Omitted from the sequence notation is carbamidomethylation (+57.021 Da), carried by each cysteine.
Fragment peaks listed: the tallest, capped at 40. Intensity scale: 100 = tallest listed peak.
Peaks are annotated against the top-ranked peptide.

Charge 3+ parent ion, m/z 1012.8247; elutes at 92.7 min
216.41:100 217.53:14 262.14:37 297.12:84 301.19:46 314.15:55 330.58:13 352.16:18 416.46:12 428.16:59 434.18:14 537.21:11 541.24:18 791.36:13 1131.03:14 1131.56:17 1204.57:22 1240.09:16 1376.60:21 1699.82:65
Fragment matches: 262.14 [y2]; 297.12 [b3-NH3]; 314.15 [b3]; 428.16 [b4-NH3]; 434.18 [y4]; 541.24 [b5-NH3]; 791.36 [y7]; 1131.03 [y21 2+]; 1204.57 [y22 2+]; 1240.09 [y23 2+]; 1376.60 [y12]; 1699.82 [y15]
Matches:
  QGQMLAFSSATNTPIISINRDDLEGDDK	90%
Chemical formula: C127H206N36O48S | Calculated monoisotopic mass: 3035.4506 Da | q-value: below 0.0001 | From protein: ABC transporter ATP-binding protein (rgpDc, O82876) | Residues: 359-386 | Protein's organism: Streptococcus mutans | Order not fixed by the main ion series: Q1-Q3, M4-L5, S8-T13, P14-I16, S17-D21, D22-E24, G25-D26, D27-K28

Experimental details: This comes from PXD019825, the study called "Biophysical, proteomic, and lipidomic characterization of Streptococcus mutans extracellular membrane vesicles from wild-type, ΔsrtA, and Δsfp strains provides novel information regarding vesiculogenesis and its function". Sample species: Streptococcus mutans serotype C. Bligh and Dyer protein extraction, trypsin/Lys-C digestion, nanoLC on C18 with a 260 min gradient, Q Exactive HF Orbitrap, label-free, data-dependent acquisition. Sample conditions: material: cytoplasmic membrane; medium: Terleckyj defined medium; genotype: srtA deletion. Digestion enzyme: trypsin. Spectra from Q Exactive HF.